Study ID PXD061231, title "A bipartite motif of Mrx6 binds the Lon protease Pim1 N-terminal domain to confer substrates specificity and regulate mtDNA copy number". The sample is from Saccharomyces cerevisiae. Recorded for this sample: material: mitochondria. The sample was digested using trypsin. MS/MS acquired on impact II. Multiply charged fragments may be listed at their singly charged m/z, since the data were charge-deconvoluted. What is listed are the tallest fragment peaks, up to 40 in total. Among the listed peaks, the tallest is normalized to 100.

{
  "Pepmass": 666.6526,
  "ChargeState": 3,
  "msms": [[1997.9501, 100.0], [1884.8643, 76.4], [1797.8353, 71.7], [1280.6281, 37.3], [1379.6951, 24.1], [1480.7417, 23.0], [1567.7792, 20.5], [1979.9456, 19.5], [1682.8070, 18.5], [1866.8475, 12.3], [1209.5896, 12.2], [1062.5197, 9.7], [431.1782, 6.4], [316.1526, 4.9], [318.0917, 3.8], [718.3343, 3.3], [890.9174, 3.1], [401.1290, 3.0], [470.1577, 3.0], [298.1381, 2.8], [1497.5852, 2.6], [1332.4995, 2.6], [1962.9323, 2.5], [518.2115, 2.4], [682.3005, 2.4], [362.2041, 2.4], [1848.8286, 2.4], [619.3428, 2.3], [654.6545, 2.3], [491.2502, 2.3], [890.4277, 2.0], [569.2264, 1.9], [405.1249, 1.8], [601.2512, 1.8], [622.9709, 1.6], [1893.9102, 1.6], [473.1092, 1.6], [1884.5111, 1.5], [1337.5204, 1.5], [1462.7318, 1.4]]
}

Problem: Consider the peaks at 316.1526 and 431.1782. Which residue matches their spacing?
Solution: Gap: 115.0256 | Match: aspartate (D) | Residue mass: 115.0269

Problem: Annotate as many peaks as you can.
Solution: 298.1381 [b3-18], 316.1526 [b3], 318.0917 [int SDD], 362.2041 [y3], 405.1249 [int SDDS], 431.1782 [b4], 491.2502 [y4], 518.2115 [b5], 601.2512 [b6-18], 619.3428 [y5], 718.3343 [b7], 1062.5197 [y9], 1209.5896 [y10], 1280.6281 [y11], 1379.6951 [y12], 1462.7318 [y13-18], 1480.7417 [y13], 1567.7792 [y14], 1682.8070 [y15], 1797.8353 [y16], 1866.8475 [y17-18], 1884.8643 [y17], 1997.9501 [parent]

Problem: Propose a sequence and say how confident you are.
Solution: LSDDSTVAFSNNQKEQSK
Confidence in the match: confident

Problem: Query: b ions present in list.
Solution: b3, b4, b5 and b7.